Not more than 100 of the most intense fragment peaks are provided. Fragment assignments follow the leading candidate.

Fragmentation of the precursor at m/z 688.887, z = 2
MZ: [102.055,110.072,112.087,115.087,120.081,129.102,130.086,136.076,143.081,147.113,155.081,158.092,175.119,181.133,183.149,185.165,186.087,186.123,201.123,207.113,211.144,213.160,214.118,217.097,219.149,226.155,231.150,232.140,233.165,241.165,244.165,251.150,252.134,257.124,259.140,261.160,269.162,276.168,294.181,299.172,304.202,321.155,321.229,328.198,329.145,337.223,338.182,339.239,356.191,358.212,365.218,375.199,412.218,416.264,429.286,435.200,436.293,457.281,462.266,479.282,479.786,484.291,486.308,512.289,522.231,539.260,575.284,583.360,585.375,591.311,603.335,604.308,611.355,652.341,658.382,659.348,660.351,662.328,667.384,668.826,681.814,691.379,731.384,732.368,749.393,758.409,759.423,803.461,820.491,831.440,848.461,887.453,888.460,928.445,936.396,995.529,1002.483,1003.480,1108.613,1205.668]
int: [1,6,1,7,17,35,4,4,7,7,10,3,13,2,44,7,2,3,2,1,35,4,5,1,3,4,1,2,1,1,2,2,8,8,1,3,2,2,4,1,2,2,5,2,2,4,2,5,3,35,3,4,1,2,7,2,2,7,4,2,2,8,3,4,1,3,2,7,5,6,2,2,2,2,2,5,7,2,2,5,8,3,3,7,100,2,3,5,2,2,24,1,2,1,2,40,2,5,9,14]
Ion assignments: 175.119 -> y1, 338.182 -> y2, 539.260 -> y4, 652.341 -> y5, 749.393 -> y6, 375.199 -> y6²⁺, 848.461 -> y7, 995.529 -> y8, 1108.613 -> y9, 1205.668 -> y10, 603.335 -> y10²⁺, 269.162 -> b2, 158.092 -> y1-NH3, 321.155 -> y2-NH3, 435.200 -> y3-NH3, 522.231 -> y4-NH3, 731.384 -> y6-H2O, 732.368 -> y6-NH3, 831.440 -> y7-NH3, 251.150 -> b2-H2O, 252.134 -> b2-NH3, 365.218 -> b3-NH3, 512.289 -> b4-NH3, 611.355 -> b5-NH3, 241.165 -> a2, 183.149 -> int PI-CO, 201.123 -> int LS, 211.144 -> int PI, 233.165 -> int IF-CO, 261.160 -> int IF, 358.212 -> int PIF, 412.218 -> int PLSN, 457.281 -> int PIFV, 575.284 -> int PLSNY, 112.087 -> immonium R-NH3, 120.081 -> immonium F, 136.076 -> immonium Y
Best hit: (+43.01)-KPIFVPLSNYR (prob. 0.99)
Monoisotopic mass: 1375.7612 Da | Share of listed intensity explained: 61% | From protein: Napsin-A (NAPSA, O96009) | Residues: 64-74 | Measured neutral mass: 1375.759 Da

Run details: Sample from Homo sapiens. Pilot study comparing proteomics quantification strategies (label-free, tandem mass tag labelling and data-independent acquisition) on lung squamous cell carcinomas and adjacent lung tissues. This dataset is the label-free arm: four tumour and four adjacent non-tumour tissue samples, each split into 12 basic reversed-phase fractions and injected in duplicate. Conditions of this sample: material: lung tissue; clinical group: adjacent non-tumor lung; method: label-free LC-MS/MS, Q Exactive, basic reversed-phase fractionation; fraction: bRPLC fraction 12. Fragmentation technique: HCD.